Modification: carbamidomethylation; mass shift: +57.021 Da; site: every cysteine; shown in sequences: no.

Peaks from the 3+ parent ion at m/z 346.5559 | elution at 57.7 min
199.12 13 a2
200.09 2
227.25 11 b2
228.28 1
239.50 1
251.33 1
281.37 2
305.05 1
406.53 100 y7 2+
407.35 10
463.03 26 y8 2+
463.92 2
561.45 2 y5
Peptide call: LLIHMGLLK, very high, 99%
Chemical formula: C49H88N12O10S
Theoretical neutral mass: 1036.6467 Da
Error: -0.8 ppm
Explained intensity: 88%
Backbone bonds with an ion: 3 of 8
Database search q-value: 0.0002
From protein: Ran GTPase-activating protein 1 (Rangap1, P46061)
Species: Mus musculus
Residues the ladder does not order: I3-H4, M5-K9

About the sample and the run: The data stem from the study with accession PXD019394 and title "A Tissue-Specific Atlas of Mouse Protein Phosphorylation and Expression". Sample species: Mus musculus. Enzyme: trypsin. The spectra come from LTQ Orbitrap, and fragmentation was by CID. The fragment scans are low resolution (about ±0.5 m/z).